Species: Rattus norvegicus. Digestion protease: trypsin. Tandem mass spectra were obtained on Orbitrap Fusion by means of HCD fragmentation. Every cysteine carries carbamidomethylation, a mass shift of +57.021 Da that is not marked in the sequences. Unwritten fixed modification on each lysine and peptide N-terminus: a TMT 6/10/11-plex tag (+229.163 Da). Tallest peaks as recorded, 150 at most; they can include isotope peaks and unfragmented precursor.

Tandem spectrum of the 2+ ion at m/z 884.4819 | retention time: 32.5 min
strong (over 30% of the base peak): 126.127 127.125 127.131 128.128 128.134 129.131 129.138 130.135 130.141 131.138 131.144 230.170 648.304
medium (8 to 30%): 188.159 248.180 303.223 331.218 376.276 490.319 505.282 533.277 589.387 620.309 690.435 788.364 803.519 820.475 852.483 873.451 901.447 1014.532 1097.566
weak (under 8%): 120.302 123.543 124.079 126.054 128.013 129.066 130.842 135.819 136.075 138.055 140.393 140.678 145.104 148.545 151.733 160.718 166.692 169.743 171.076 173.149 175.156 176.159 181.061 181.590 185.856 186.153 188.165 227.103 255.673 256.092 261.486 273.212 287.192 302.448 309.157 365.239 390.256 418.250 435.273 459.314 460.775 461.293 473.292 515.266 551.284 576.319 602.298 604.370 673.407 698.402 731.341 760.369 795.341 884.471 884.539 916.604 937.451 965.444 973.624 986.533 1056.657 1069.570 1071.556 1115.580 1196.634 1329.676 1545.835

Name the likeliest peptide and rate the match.
TSDDM(ox)GLLTVNK
ID confidence: 99%

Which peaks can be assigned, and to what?
mz,ion
126.127,tag reporter
127.125,tag reporter
127.131,tag reporter
128.128,tag reporter
128.134,tag reporter
129.131,tag reporter
129.138,tag reporter
130.135,tag reporter
130.141,tag reporter
131.138,tag reporter
131.144,tag reporter
230.170,intact tag
303.223,a(1)+
331.218,b(1)+
376.276,y(1)+
390.256,a(2)+
418.250,b(2)+
473.292,y(2)-NH3+
490.319,y(2)+
505.282,a(3)+
515.266,b(3)-H2O+
533.277,b(3)+
589.387,y(3)+
620.309,a(4)+
648.304,b(4)+
673.407,y(4)-NH3+
690.435,y(4)+
731.341,b(5)-CH4SO+
788.364,b(6)-CH4SO+
795.341,b(5)+
803.519,y(5)+
852.483,precursor-CH4SO++
901.447,b(7)-CH4SO+
916.604,y(6)+
937.451,a(7)+
965.444,b(7)+
973.624,y(7)+
1014.532,b(8)-CH4SO+
1056.657,y(8)-CH4SO+
1115.580,b(9)-CH4SO+

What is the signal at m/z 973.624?
m/z 973.624, ion y(7)+, the last 7 residues (GLLTVNK), charge 1+.

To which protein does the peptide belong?
Bifunctional epoxide hydrolase 2 (Ephx2, P80299), residues 409 to 420.

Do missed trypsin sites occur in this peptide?
No, none.

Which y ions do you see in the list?
y1, y2, y3, y4, y5, y6 and y7.